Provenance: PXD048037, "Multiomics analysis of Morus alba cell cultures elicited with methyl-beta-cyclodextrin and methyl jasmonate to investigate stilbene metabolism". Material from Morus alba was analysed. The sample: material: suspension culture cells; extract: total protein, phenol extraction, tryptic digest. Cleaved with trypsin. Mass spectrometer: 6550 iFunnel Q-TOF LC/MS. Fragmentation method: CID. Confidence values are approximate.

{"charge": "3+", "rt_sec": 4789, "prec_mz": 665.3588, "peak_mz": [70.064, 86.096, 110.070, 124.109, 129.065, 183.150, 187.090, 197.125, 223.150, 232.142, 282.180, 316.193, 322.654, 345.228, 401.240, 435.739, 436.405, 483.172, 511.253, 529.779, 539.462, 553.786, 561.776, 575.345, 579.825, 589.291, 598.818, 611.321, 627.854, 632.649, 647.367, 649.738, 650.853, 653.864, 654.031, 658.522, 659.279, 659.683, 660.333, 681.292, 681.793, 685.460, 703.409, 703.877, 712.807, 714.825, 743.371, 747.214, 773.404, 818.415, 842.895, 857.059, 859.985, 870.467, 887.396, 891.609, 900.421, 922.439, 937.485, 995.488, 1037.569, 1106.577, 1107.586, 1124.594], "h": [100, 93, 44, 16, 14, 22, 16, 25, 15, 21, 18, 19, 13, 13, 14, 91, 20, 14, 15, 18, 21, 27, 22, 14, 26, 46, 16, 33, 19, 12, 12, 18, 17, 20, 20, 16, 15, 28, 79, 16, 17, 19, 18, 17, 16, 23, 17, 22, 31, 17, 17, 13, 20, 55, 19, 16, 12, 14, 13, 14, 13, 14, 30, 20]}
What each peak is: immonium P at 70.064, immonium L/I at 86.096, y8++ at 435.739, y6 at 660.333, y8 at 870.467, y5 at 589.291, immonium H at 110.070, b12++ at 611.321, y7 at 773.404, precursor-NH3+++ at 659.683, b11-H2O++ at 553.786, y2 at 232.142, b11 at 1124.594, internal-PIA at 282.180, y10++ at 529.779, b11-H2O at 1106.577, b4 at 401.240, b10 at 1037.569, y3 at 345.228
Match: SSLLLHIDGTSPIAEDIGR
Assignment confidence: 99%
Calculated mass: 1993.0480 Da; Intensity explained: 49%; Bonds covered: 9 of 18; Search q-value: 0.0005; Source protein: mitochondrial processing peptidase (L484_021009, W9QID6)